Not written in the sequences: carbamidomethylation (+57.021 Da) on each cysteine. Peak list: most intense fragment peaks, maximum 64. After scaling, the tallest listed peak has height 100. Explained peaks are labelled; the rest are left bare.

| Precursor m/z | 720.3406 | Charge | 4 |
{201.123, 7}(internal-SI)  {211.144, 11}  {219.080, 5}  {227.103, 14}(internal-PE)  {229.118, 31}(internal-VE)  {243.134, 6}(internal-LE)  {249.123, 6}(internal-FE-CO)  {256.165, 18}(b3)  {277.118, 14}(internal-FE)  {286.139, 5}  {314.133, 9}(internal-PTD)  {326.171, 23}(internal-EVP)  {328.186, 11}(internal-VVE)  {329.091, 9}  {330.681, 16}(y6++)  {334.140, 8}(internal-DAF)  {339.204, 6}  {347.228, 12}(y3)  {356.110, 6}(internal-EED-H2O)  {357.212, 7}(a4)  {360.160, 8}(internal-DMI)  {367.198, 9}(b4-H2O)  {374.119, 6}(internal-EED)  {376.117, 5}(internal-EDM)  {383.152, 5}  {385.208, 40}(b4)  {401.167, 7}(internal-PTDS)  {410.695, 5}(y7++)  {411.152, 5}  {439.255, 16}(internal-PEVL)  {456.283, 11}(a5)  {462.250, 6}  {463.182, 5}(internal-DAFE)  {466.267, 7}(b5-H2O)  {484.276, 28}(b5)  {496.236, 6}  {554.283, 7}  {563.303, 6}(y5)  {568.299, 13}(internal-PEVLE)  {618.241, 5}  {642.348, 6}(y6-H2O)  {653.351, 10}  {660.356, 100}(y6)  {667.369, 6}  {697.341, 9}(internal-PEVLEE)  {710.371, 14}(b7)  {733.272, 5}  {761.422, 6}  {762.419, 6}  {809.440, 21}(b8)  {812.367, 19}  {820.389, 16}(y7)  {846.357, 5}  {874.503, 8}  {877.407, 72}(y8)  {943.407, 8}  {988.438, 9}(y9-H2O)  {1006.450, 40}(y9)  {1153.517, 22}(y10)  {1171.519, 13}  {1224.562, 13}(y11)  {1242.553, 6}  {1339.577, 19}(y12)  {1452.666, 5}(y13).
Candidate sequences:
  GVVEVPEVLEEDMIDAFEGCPTDSIK - 99%
PTMs: only the fixed ones | Error: +1.1 ppm | Bond coverage: 15 of 25 | Measured neutral mass: 2877.333 Da | Stretches of unproven order: G1-V3, P6-E7, L9-M13, T22-D23, S24-K26

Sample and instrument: Species in the dataset: Escherichia coli and Bacillus subtilis subsp. subtilis 6051-HGW. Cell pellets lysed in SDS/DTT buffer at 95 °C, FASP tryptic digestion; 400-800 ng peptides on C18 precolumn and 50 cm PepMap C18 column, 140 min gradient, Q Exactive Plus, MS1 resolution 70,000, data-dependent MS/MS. Recorded for this sample: strain: ATCC 6051; material: cells; medium: Bacillus minimal medium with glucose; treatment: glucose-2-13C labeling; dose: 0% 13C2 glucose (natural abundance). The digest was prepared with trypsin. Instrument: Q Exactive Plus (fragmentation by HCD).